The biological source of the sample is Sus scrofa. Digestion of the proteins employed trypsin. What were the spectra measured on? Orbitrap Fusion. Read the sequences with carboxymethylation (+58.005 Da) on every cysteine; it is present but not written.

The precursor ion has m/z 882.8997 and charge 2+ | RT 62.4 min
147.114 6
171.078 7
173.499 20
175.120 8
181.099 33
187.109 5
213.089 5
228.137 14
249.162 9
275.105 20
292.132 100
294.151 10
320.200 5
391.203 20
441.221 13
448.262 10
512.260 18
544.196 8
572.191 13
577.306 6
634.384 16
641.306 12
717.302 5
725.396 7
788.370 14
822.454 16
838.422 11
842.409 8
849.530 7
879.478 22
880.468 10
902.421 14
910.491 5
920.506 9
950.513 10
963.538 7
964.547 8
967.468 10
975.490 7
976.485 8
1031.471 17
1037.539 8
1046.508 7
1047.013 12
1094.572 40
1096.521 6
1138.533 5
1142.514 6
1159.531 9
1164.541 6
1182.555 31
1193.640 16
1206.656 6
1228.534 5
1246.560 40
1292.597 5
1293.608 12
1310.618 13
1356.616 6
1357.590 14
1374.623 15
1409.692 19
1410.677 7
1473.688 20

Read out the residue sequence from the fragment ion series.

Precursor m/z 882.8997 at 2+ works out to 1763.785 Da neutral mass.

y ions: C-terminus first, starting mass water plus a proton (19.018):
y1 147.114: +128.096 = K
y2 294.151: +147.037 = M(+15.99)
y3 441.221: +147.070 = F
y4 512.260: +71.039 = A
y5 641.306: +129.046 = E
y6 788.370: +147.064 = F
y7 902.421: +114.051 = N
y8 1031.471: +129.050 = E
y9 1159.531: +128.060 = Q
y10 1246.560: +87.029 = S
y11 1374.623: +128.063 = Q
y12 1473.688: +99.065 = V
Intact peptide (MH+) less the final y ion: 291.10 = a gap that could be Q + Y

b series | from N-terminus | start H+ (1.007):
b2 292.132: +291.125 = a gap that could be Q + Y
b3 391.203: +99.071 = V

These steps get as far as [291.125 Da]VQSQENFEAFM(+15.99)K, leaving the gaps open.

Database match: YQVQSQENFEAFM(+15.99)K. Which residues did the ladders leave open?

The gap of 291.125 is YQ, calculated 291.122.
The peptide's calculated mass is 1763.782 Da.

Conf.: 0.99
Fragment assignments:
292.132  b2
1246.560  y10
1182.555  y10-CH4SO
391.203  b3
1473.688  y12
275.105  b2-NH3
1409.692  y12-CH4SO
512.260  y4
1031.471  y8
1374.623  y11
788.370  y6
902.421  y7
228.137  int QV
1357.590  y11-NH3
1310.618  y11-CH4SO
441.221  y3
641.306  y5
838.422  y7-CH4SO
294.151  y2
448.262  y4-CH4SO
967.468  y8-CH4SO
1159.531  y9
147.114  y1
577.306  y5-CH4SO
1356.616  y11-H2O
1142.514  y9-NH3
1228.534  y10-H2O